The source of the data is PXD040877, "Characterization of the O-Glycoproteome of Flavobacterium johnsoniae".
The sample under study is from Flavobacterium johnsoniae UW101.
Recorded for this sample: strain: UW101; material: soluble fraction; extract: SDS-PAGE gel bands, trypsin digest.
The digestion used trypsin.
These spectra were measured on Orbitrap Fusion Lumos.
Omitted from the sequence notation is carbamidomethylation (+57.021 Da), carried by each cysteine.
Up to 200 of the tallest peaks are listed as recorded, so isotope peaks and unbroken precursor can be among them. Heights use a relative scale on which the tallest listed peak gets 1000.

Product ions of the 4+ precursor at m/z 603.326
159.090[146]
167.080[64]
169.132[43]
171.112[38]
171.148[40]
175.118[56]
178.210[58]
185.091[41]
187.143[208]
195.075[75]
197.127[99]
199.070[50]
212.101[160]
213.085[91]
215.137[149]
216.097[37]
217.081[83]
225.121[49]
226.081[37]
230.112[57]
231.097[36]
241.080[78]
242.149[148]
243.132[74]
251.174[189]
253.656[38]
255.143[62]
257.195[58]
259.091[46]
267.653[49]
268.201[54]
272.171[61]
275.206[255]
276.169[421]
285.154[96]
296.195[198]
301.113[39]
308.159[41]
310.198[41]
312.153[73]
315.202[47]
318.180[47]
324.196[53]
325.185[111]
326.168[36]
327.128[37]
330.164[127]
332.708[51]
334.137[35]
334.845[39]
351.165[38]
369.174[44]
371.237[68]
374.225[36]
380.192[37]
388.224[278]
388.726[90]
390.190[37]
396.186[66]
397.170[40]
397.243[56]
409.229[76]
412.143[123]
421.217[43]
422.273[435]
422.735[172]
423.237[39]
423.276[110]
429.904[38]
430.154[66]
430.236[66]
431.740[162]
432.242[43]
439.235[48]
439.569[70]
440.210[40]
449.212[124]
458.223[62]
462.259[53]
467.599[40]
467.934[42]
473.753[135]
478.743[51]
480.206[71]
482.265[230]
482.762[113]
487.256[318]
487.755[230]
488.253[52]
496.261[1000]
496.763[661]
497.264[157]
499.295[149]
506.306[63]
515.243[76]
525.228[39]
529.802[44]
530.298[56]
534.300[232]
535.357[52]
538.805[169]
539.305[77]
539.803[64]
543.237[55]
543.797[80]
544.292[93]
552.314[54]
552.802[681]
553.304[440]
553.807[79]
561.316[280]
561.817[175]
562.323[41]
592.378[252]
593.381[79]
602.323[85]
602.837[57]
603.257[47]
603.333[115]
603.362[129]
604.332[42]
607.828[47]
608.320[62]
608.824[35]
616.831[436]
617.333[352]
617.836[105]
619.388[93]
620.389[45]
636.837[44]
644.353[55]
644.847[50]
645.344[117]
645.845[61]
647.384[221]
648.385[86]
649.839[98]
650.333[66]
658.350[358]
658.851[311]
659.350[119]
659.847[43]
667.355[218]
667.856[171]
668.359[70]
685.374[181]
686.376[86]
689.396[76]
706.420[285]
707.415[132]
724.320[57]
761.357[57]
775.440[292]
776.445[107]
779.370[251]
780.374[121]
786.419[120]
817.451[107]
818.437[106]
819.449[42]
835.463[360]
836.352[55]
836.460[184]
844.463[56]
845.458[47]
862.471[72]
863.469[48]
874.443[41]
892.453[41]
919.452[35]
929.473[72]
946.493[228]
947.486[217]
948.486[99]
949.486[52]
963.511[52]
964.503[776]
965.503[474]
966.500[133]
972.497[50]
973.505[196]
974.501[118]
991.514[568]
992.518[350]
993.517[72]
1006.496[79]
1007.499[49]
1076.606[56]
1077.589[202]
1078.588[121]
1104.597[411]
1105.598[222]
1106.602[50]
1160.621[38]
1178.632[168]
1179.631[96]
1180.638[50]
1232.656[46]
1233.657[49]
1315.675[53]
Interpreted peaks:
| m/z | ion |
|---|---|
| 275.206 | y2 +KK |
| 422.273 | y3 +F |
| 535.357 | y4 +I |
| 592.378 | y5 +G |
| 706.420 | y6 +N |
| 835.463 | y7 +E |
| 964.503 | y8 +E |
| 1077.589 | y9 +I |
| 1178.632 | y10 +T |
| 268.201 | b2 +(+26.02)-IK |
| 397.243 | b3 +E |
| 534.300 | b4 +H |
| 267.653 | b4^2 |
| 647.384 | b5 +L |
| 324.196 | b5^2 |
| 775.440 | b6 +Q |
| 388.224 | b6^2 |
| 862.471 | b7 +S |
| 431.740 | b7^2 |
| 991.514 | b8 +E |
| 496.261 | b8^2 |
| 1104.597 | b9 +L |
| 552.802 | b9^2 |
| 1232.656 | b10 +Q |
| 616.831 | b10^2 |
| 667.355 | b11^2 +T |
| 257.195 | y2-18 |
| 689.396 | y6-17 |
| 817.451 | y7-18 |
| 409.229 | y7-18^2 |
| 946.493 | y8-18 |
| 473.753 | y8-18^2 |
| 1160.621 | y10-18 |
| 251.174 | b2-17 |
| 844.463 | b7-18 |
| 422.735 | b7-18^2 |
| 973.505 | b8-18 |
| 487.256 | b8-18^2 |
| 543.797 | b9-18^2 |
| 544.292 | b9-17^2 |
| 607.828 | b10-18^2 |
| 608.320 | b10-17^2 |
| 658.350 | b11-18^2 |
| 929.473 | b16-18^2 |
| 506.306 | a4 |
| 619.388 | a5 |
| 1076.606 | a9 |
| 171.112 | int GI |
| 187.143 | int TI-28 |
| 197.127 | int TI-18 |
| 199.070 | int SE-18 |
| 212.101 | int QT-18 |
| 215.137 | int TI |
| 216.097 | int QS |
| 217.081 | int SE |
| 225.121 | int EL-18 |
| 230.112 | int QT |
| 231.097 | int EE-28 |
| 241.080 | int EE-18 |
| 242.149 | int LQ |
| 243.132 | int EL |
| 259.091 | int EE |
| 276.169 | int FK |
| 285.154 | int NGI |
| 301.113 | int ENG |
| 312.153 | int SEL-18 |
| 318.180 | int GIF |
| 330.164 | int SEL |
| 380.192 | int EHL |
| 430.154 | int EENG |
| 458.223 | int LQSE |
| 388.726 | b6^2+i |
| 423.237 | b7-18^2+i |
| 423.276 | y3+i |
| 432.242 | b7^2+i |
| 487.755 | b8-18^2+i |
| 488.253 | b8-18^2+2i |
| 496.763 | b8^2+i |
| 497.264 | b8^2+2i |
| 553.304 | b9^2+i |
| 553.807 | b9^2+2i |
| 593.381 | y5+i |
| 608.824 | b10-17^2+i |
| 617.333 | b10^2+i |
| 617.836 | b10^2+2i |
| 620.389 | a5+i |
| 648.385 | b5+i |
| 658.851 | b11-18^2+i |
| 659.350 | b11-18^2+2i |
| 659.847 | b11-18^2+3i |
| 667.856 | b11^2+i |
| 668.359 | b11^2+2i |
| 776.445 | b6+i |
| 836.460 | y7+i |
| 863.469 | b7+i |
| 965.503 | y8+i |
| 966.500 | y8+2i |
| 974.501 | b8-18+i |
| 992.518 | b8+i |
| 993.517 | b8+2i |
| 1078.588 | y9+i |
| 1105.598 | b9+i |
| 1106.602 | b9+2i |
| 1179.631 | y10+i |
| 1180.638 | y10+2i |
| 1233.657 | b10+i |
Hits:
1. (+26.02)-IKEHLQSELQTIEENGIFKK (confidence 90%)
Calculated monoisotopic mass: 2409.2904 Da
Explained intensity: 71%
Cleavages seen: 17 of 19
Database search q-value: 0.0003
Protein: 2-amino-3-ketobutyrate coenzyme A ligase (kbl, A5FM40)
Location: 5-24
Precursor neutral mass: 2409.275 Da
Residues whose order the peaks leave open: I1-K2